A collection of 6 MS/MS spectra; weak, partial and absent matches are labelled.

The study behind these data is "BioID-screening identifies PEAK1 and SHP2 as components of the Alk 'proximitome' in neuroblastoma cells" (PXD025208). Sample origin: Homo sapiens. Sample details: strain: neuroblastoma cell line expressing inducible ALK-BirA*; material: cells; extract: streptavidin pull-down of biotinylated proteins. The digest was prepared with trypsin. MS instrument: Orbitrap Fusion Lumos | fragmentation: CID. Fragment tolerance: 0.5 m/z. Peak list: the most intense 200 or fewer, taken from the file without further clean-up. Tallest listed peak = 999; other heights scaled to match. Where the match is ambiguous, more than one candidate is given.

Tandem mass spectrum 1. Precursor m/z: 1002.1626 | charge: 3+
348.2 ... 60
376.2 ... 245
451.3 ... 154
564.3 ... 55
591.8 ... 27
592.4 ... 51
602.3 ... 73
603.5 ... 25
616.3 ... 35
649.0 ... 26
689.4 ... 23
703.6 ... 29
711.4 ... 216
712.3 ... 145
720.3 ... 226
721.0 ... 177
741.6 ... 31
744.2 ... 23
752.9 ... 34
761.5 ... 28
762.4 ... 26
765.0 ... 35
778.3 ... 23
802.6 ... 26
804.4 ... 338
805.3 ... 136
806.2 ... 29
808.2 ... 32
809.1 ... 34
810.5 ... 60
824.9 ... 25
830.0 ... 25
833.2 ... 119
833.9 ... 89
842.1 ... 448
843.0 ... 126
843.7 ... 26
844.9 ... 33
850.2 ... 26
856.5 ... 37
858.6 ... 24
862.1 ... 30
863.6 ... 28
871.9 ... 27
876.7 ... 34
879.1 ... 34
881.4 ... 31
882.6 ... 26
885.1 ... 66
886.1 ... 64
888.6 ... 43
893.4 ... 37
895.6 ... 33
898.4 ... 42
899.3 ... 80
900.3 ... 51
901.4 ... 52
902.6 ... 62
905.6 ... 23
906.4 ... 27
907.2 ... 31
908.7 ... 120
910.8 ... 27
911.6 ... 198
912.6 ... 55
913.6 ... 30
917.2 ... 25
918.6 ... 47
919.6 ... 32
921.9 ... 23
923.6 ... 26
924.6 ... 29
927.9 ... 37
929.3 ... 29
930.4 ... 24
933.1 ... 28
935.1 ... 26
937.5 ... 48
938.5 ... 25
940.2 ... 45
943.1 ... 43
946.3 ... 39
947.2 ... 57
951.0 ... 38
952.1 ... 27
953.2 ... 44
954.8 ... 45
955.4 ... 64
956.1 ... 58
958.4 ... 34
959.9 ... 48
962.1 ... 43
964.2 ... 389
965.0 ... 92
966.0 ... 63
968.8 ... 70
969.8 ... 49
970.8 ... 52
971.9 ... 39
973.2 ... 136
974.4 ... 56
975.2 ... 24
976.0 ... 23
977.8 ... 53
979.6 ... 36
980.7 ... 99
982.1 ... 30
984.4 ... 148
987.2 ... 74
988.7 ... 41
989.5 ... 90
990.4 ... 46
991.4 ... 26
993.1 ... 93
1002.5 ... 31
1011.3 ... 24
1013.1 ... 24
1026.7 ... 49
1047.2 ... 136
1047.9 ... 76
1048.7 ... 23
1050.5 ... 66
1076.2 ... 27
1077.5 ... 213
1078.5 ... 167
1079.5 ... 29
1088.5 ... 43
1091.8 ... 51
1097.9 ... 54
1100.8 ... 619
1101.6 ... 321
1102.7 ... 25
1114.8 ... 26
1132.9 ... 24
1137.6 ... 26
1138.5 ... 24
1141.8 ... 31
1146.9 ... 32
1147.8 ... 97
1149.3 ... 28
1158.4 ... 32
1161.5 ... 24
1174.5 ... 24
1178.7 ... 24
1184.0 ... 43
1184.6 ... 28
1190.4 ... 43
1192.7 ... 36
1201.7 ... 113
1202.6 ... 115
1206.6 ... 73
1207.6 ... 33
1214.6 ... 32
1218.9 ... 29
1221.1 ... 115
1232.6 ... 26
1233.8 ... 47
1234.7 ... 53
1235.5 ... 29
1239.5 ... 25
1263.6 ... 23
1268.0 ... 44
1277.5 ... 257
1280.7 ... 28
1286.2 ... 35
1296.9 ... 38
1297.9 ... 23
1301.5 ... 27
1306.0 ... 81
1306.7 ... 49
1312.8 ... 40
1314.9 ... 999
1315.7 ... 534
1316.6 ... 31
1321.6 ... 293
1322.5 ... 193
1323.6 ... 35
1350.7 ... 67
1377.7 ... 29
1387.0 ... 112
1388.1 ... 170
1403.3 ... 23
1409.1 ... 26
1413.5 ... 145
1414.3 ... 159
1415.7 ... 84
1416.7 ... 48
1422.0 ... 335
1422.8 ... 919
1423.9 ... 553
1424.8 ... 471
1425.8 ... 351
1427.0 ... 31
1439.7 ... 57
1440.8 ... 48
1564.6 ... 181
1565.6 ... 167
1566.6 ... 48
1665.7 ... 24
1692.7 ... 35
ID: [TMTpro]-APESDTGDEDQDQERDTVFLK[TMTpro] isolated at M+1
Probability correct: 98%
Modified residues: a TMTpro tag on the N-terminus and a TMTpro tag on K21
Molecular formula: C114[13C]14H201N29[15N]4O49
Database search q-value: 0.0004
Protein match: Band 4.1-like protein 1 (EPB41L1, Q9H4G0)
Fragment annotation: y20++ (1314.9); y9-NH3 (1422.8); y16++ (1100.8); y9-NH3 13C (1423.9); y11++ (842.1); y13++ (964.2); b5 (804.4); b10 (1321.6); b20++ (1277.5); b1 (376.2); y3 (711.4); b8 (1077.5); y5 (911.6); b10 13C (1322.5); b12 (1564.6); b8 13C (1078.5); b12 13C (1565.6); y1 (451.3); b5 13C (805.3); b16++ (1047.2); y18++ (1201.7); b15++ (989.5); y12++ (899.3); b3 (602.3); b9 (1206.6); y4 (810.5); a1 (348.2); y9 (1439.7); y5 13C (912.6); y2 (564.3); y9 13C (1440.8); b13 (1692.7); b9 13C (1207.6); b3 13C (603.5); b4 (689.4)

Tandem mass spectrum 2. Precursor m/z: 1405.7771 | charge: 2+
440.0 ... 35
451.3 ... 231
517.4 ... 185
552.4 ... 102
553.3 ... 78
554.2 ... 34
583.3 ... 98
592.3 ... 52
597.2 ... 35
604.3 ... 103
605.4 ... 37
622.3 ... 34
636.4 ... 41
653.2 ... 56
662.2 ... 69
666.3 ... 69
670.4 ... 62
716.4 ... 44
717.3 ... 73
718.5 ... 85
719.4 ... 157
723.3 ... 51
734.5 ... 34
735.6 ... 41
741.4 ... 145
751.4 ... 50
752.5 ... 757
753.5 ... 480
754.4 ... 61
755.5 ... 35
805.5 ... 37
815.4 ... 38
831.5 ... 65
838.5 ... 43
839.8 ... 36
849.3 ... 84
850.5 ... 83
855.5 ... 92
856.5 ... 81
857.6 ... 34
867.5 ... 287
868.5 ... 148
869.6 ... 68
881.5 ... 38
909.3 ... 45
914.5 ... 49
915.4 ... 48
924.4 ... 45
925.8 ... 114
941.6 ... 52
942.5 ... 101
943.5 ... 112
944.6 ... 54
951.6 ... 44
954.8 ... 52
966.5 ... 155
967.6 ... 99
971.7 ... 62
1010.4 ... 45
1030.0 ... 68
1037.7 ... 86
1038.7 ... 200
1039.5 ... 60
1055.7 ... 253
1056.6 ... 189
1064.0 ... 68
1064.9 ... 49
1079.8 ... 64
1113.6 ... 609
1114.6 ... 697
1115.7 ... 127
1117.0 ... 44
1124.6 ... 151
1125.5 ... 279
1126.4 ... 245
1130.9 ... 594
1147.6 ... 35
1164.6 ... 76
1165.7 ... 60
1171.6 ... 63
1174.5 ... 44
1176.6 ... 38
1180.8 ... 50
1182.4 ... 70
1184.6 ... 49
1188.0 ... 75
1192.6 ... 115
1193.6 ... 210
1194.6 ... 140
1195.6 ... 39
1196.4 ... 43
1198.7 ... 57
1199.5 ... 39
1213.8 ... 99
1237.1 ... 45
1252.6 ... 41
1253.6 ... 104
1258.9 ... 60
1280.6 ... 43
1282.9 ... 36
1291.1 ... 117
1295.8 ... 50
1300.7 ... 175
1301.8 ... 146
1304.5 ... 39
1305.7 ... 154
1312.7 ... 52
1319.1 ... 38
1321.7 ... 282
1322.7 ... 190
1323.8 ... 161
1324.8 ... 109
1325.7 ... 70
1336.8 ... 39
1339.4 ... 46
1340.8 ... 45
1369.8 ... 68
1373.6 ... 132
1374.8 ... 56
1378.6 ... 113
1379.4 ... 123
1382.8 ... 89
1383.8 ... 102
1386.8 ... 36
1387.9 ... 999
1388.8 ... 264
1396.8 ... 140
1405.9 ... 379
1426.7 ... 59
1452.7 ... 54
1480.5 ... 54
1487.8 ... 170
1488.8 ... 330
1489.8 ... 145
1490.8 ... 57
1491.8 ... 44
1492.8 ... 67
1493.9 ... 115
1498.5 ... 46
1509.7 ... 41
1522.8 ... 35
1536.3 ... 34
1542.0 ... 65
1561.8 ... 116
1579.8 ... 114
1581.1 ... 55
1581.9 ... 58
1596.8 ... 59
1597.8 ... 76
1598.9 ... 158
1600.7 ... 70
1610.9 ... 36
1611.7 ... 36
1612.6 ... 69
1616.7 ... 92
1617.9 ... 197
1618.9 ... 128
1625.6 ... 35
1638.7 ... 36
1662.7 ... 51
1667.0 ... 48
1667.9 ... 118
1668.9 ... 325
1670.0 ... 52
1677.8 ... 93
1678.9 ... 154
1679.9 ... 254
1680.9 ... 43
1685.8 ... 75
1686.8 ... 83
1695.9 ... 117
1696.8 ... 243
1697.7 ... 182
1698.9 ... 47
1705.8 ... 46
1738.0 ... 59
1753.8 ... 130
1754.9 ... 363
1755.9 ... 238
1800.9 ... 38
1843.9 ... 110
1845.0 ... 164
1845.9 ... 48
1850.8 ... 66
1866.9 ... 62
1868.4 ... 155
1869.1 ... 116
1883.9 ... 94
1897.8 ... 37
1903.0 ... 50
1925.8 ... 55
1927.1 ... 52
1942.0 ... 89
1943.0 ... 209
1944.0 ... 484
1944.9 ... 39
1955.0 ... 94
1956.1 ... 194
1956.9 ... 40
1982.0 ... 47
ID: [TMTpro]-LVSNHSLHETSSVFVDSLTK[TMTpro] isolated at M+2
Probability correct: 95%
Modified residues: a TMTpro tag on the N-terminus and a TMTpro tag on K20
Molecular formula: C112[13C]14H204N28[15N]4O39
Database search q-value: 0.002
Protein match: Filamin-A (FLNA, P21333)
Fragment annotation: y4 (752.5); y7 (1113.6); y4 13C (753.5); y5 (867.5); b9 (1321.7); b7 (1055.7); y1 (451.3); b9 13C (1322.7); b7 13C (1056.6); b2 (517.4); y11 (1487.8); y12-H2O (1598.9); y6 (966.5); b13-NH3 (1678.9); y5 13C (868.5); y13 (1753.8); a13 (1667.9); b13 (1695.9); b8 (1192.6); b12-NH3 (1579.8); b3 (604.3); y2 (552.4); b6 (942.5); y6 13C (967.6); b13-H2O (1677.8); b5 (855.5); b15 (1942.0); b4 (718.5); a8 (1164.6); y10-NH3 (1369.8); b11-NH3 (1492.8); b12 (1596.8); a6 (914.5); b5-NH3 (838.5); b3 13C (605.4); y10 (1386.8); y4-H2O (734.5)

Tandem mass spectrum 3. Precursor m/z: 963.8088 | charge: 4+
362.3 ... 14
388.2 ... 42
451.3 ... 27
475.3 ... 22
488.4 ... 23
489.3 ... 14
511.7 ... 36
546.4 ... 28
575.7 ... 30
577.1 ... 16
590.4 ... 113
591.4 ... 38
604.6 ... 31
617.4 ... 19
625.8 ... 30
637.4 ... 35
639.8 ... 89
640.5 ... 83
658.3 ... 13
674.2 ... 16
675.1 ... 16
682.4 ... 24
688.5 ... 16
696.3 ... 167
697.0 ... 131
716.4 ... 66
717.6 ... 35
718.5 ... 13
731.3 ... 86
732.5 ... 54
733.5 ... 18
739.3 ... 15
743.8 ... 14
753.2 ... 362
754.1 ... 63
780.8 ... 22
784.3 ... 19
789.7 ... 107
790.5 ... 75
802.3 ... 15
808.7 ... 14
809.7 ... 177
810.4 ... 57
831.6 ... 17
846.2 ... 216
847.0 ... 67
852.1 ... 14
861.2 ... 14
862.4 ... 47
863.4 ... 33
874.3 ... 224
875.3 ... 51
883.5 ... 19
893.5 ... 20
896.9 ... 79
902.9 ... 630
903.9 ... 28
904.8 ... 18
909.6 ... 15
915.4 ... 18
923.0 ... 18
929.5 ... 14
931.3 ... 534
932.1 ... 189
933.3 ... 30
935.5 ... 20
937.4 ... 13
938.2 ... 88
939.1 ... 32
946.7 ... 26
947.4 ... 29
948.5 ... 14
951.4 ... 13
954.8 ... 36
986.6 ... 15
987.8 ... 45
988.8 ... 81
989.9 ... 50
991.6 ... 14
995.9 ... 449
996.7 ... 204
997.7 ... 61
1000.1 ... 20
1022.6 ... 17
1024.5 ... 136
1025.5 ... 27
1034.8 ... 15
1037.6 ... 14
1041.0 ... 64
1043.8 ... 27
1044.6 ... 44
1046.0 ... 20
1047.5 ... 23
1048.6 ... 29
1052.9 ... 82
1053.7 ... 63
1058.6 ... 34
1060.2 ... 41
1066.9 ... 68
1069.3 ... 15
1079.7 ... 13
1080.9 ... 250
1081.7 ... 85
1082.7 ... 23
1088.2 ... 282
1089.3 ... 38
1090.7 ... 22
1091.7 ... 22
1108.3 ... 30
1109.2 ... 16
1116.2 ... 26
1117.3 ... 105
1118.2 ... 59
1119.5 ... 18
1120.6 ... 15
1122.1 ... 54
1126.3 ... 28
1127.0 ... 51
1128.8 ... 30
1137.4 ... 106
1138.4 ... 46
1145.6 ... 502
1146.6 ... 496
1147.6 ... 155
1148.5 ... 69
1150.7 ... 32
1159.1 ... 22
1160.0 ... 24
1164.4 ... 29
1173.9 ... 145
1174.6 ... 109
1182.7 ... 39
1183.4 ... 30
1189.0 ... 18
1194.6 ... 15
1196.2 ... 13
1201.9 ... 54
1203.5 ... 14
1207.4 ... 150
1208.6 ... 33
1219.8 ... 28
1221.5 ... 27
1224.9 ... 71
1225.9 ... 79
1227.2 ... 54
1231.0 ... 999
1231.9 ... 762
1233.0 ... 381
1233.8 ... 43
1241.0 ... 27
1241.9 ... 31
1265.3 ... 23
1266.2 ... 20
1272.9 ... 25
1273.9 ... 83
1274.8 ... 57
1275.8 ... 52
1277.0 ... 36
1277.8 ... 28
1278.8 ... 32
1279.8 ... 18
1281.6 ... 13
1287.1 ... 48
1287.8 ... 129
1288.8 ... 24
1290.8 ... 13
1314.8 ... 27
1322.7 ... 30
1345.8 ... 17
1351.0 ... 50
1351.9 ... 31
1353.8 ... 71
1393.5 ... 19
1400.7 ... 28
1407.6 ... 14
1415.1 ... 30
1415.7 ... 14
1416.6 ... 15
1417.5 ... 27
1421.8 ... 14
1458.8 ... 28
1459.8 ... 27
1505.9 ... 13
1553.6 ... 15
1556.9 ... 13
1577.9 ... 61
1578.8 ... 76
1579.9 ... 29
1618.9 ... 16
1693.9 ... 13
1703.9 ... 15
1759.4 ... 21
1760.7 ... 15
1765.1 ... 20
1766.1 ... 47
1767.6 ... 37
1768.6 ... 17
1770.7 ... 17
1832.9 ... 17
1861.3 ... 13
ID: [TMTpro]-GIDK[TMTpro]QGALLLEQDGIIK[TMTpro]PWMGGEISLR isolated at M+2
Probability correct: 90%
Other contenders: [TMTpro]-GIDK[TMTpro]QGALLLEQ[Deamidated]DGIIK[TMTpro]PWMGGEISLR isolated at M+1, probability 10%
Deamidation and a 13C precursor both add about 1 Da.
Modified residues: a TMTpro tag on the N-terminus, a TMTpro tag on K4 and a TMTpro tag on K17
Molecular formula: C155[13C]21H292N38[15N]6O48S
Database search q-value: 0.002
Protein match: Bifunctional ligase/repressor BirA (birA, P06709)
Fragment annotation (best match): y13++ or b17+++ (902.9); y14++ (931.3); y10 (1145.6); b13++ (995.9); b9++ (753.2); b15++ (1080.9); b11++ (874.3); y12++ (846.2); b10++ (809.7); b8++ or y16-H2O+++ (696.3); y18++ (1173.9); b14++ (1024.5); b3 (590.4); y11++ (789.7); b16++ (1137.4); y17++ (1117.3); b7++ (639.8); b12++ (938.2); y7 (731.3); y16++ (1052.9); y15++ (988.8); y11 (1577.9); y8 (862.4); b3 13C (591.4); y8 13C (863.4); b5 (1150.7); b7 (1278.8); y9 (1048.6); y4 (488.4); b2 (475.3); b7 13C (1279.8)

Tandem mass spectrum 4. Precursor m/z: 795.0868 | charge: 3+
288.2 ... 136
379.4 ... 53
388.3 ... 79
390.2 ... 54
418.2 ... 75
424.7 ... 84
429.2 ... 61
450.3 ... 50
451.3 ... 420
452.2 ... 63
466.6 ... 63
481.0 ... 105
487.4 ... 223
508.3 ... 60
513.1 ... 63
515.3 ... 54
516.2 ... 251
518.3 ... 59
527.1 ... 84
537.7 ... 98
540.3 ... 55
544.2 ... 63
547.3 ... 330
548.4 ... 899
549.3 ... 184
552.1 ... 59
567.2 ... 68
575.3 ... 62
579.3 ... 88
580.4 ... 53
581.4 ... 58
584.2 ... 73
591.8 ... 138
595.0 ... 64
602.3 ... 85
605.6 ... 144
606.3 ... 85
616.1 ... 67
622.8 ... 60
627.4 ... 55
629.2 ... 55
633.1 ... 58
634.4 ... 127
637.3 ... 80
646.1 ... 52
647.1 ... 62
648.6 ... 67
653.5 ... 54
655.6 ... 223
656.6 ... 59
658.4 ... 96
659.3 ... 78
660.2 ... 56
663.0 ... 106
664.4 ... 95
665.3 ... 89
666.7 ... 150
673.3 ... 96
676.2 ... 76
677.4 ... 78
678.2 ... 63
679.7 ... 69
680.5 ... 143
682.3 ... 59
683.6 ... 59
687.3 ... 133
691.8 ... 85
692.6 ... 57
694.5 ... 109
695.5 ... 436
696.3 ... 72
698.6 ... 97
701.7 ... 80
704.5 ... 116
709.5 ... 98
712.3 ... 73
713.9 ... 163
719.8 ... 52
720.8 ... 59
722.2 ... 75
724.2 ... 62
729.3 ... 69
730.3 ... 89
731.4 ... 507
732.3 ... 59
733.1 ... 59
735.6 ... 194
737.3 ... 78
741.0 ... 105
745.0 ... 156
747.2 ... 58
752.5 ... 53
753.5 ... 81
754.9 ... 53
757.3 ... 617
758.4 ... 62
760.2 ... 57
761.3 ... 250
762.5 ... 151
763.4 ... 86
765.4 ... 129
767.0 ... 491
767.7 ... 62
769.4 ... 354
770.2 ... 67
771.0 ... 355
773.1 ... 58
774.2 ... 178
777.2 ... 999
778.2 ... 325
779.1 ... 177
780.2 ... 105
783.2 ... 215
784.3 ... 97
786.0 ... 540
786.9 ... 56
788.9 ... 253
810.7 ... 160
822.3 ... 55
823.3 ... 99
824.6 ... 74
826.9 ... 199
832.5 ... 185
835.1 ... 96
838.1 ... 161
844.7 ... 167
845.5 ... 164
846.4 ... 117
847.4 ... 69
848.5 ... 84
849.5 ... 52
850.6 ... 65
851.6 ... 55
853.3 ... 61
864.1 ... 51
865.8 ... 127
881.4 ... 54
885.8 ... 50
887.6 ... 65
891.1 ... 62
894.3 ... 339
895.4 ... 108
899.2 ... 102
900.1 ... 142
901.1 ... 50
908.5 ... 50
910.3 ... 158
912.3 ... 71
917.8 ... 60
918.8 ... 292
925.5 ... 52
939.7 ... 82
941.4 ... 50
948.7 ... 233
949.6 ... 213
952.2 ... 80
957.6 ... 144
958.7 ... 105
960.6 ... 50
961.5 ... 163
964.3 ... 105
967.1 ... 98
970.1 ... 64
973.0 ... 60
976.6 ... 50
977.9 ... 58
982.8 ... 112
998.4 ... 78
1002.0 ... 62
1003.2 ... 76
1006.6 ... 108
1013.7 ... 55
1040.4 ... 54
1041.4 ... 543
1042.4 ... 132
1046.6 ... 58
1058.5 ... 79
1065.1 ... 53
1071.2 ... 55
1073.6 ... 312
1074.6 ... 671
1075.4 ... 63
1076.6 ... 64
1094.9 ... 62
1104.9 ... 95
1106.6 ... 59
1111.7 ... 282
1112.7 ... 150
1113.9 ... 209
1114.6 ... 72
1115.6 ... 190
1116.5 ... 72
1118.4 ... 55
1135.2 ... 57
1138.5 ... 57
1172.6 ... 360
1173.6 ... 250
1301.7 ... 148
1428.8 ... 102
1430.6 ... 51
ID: [TMTpro]-LEPNSPMHGGTLLEDVVGGR isolated at M+1
Probability correct: 95%
Modified residues: a TMTpro tag on the N-terminus
Molecular formula: C96[13C]7H169N27[15N]2O33S
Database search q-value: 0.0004
Protein match: HAUS augmin-like complex subunit 6 (HAUS6, Q7Z4H7)
Fragment annotation: y7 (731.4); y12 (1172.6); y15++ (769.4); b2 (547.3); b7 (1073.6); parent-H2O+++ (788.9); y12 13C (1173.6); b15++ (948.7); y5 (487.4); y11 (1115.6); y9 (957.6); b9++ (634.4); b11-H2O++ (704.5); b10++ (663.0); y9 13C (958.7); y6 (602.3); y10 (1058.5); y4 (388.3); b1 (418.2); y11 13C (1116.5); y14++ (720.8); y7 13C (732.3); b6-NH3 (925.5)

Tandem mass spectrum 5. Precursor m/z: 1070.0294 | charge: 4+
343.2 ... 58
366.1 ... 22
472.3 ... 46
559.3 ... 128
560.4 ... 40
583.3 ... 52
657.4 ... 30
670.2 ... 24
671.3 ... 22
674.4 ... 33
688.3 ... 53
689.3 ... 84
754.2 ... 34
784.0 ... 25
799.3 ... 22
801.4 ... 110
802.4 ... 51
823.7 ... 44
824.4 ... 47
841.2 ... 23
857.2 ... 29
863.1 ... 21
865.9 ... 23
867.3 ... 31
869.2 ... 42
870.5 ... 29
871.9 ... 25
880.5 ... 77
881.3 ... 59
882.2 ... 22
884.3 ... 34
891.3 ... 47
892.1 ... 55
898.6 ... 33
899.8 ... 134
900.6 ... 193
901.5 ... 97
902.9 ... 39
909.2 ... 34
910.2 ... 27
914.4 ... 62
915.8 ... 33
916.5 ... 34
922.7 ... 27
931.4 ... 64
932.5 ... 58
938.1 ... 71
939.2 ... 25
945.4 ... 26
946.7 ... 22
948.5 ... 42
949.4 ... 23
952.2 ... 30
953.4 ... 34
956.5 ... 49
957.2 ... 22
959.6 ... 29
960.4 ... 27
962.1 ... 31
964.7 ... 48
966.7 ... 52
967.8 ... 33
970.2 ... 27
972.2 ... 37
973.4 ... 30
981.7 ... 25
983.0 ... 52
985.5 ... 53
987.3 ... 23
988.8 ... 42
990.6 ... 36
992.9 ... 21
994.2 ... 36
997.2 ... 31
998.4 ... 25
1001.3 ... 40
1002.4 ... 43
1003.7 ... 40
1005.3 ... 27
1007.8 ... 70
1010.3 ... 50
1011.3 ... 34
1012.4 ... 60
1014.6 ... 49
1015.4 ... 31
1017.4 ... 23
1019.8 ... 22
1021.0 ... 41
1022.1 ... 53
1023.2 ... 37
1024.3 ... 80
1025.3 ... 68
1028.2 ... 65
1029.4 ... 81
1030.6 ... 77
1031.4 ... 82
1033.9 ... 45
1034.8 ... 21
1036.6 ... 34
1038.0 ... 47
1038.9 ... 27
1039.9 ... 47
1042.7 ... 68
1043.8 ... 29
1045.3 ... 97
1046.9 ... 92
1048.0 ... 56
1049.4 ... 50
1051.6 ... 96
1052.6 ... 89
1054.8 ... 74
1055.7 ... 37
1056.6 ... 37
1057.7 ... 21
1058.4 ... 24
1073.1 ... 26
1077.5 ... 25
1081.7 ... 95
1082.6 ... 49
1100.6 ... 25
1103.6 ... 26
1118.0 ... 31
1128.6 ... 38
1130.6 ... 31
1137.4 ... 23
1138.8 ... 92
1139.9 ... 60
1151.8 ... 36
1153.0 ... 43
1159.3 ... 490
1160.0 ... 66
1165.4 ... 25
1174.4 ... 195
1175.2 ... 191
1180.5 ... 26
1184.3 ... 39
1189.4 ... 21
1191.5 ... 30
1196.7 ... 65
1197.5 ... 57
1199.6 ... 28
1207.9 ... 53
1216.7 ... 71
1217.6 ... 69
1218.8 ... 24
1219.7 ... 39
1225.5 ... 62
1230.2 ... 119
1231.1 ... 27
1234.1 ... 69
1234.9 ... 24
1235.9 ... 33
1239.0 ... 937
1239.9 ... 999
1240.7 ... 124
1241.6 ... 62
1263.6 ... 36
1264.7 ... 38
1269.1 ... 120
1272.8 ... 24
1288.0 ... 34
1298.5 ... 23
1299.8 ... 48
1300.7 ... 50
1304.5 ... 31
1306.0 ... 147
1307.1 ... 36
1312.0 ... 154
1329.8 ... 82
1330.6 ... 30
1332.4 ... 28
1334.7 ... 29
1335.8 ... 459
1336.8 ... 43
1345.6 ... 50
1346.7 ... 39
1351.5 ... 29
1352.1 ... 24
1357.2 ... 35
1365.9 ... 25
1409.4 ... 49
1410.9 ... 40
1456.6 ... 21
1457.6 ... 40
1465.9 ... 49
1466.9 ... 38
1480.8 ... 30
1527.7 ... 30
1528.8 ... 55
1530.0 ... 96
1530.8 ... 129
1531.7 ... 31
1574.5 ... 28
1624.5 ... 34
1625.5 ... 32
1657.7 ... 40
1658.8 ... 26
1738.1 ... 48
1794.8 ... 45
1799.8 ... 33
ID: [TMTpro]-GPGGNEDGPQK[TMTpro]LDSEADAEPQDLESTNLLESEAPR isolated at M+3
Probability correct: 65%
Other contenders: [TMTpro]-GPGGNEDGPQ[Deamidated]K[TMTpro]LDSEADAEPQDLESTNLLESEAPR isolated at M+2, probability 20%; [TMTpro]-GPGGN[Deamidated]EDGPQK[TMTpro]LDSEADAEPQDLESTNLLESEAPR isolated at M+2, probability 15%
Deamidation and a 13C precursor both add about 1 Da.
Protein match: E3 ubiquitin-protein ligase TRIM47 (TRIM47, Q96LD4)
Fragment annotation (best match): b19++ (1239.0); b18++ (1174.4); y24-H2O++ (1306.0); y16++ (899.8); y5 (559.3); y7 (801.4); b24++ (1530.0); b17++ (1138.8); y11 (1216.7); y11 13C (1217.6); b7 (931.4); y3 (343.2); y6 (688.3); y7 13C (802.4); y12 (1345.6); y4 (472.3); y5 13C (560.4); y12 13C (1346.7)

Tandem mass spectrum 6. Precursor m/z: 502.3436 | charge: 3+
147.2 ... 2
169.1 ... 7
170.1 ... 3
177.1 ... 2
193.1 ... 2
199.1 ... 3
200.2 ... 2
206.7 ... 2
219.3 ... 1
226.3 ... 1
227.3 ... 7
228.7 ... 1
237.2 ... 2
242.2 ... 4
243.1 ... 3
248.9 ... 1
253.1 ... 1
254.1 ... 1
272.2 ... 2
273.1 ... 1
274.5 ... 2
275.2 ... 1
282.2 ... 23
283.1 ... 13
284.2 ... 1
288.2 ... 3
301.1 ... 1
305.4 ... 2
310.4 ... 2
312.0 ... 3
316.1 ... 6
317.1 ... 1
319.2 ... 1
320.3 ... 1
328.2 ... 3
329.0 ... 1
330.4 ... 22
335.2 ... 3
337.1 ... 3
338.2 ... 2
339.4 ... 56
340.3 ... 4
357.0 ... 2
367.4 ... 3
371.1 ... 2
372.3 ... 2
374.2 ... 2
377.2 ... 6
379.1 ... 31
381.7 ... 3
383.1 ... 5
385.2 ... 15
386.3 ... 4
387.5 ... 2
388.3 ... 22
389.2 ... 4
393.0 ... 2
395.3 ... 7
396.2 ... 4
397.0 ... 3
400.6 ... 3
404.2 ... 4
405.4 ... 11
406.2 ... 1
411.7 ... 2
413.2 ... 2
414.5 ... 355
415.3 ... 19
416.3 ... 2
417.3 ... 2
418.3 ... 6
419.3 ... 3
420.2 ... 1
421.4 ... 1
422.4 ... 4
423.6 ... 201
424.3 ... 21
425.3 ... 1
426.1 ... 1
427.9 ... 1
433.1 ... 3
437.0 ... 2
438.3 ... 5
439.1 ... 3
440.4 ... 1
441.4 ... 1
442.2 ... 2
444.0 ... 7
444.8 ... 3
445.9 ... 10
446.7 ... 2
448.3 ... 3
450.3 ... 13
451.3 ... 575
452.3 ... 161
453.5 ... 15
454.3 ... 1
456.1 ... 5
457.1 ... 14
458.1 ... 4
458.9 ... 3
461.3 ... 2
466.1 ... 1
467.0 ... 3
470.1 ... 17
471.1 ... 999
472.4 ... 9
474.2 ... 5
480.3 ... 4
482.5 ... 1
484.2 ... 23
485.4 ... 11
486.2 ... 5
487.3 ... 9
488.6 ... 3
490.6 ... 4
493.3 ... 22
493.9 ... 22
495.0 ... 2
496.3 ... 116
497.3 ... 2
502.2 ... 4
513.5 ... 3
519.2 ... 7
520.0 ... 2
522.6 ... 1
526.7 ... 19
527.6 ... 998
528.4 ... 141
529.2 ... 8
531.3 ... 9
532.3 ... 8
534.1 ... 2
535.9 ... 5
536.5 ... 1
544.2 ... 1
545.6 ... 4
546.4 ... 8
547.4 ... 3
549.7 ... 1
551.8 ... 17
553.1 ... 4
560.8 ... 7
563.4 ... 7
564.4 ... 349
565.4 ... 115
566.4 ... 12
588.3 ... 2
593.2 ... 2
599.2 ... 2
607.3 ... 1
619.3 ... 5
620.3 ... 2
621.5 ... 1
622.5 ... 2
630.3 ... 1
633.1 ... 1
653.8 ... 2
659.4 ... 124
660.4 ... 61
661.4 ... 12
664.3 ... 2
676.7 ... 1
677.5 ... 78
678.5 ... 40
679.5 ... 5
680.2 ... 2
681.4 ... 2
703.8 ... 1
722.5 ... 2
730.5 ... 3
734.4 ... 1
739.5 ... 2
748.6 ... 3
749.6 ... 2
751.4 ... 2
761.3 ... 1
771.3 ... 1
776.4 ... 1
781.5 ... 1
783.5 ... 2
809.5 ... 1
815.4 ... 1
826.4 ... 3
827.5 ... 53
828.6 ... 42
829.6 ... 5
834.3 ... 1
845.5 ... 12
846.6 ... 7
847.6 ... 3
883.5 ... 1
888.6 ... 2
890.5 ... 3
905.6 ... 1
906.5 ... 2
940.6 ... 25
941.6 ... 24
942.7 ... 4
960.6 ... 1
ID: [TMTpro]-LLQPALLK[TMTpro] isolated at M+1
Probability correct: 98%
Modified residues: a TMTpro tag on the N-terminus and a TMTpro tag on K8
Molecular formula: C59[13C]14H128N12[15N]4O16
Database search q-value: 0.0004
Fragment annotation: b6++ (471.1); b7++ (527.6); y1 (451.3); b5++ (414.5); y2 (564.4); y5++ (423.6); y1 13C (452.3); b3 (659.4); parent-H2O+++ (496.3); y2 13C (565.4); y3 (677.5); y3++ (339.4); b5 (827.5); y3 13C (678.5); b6 (940.6)